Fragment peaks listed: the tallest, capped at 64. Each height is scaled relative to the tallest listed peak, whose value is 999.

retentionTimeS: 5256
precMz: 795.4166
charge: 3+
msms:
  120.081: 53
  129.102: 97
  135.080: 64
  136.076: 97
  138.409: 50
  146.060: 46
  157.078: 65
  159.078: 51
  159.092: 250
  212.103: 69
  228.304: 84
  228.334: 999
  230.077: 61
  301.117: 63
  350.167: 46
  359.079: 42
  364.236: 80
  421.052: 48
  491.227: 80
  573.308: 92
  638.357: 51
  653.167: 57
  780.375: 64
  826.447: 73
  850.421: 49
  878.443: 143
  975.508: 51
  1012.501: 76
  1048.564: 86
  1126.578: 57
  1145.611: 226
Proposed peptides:
1. LHIVAYEADNLPEAQLVMVMK: 0.90
Chemical formula: C107H174N26O31S2 | Mass error: -0.0 ppm | Taxon: Kingella kingae
Assigned peaks: {"1145.61": "y10+", "129.10": "y1-H2O+", "136.08": "Y immonium", "573.31": "y10++", "1048.56": "y9+", "364.24": "b3+", "1012.50": "b9+", "826.45": "b7+", "301.12": "internal ADN", "638.36": "internal PEAQLV"}

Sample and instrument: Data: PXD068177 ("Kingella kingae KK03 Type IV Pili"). Organism: Kingella kingae PYKK081. Experimental condition: strain: KK03; genotype: wild type; material: purified type IV pili; medium: chocolate agar. The sample was digested using trypsin. The instrument in this experiment was Orbitrap Exploris 480.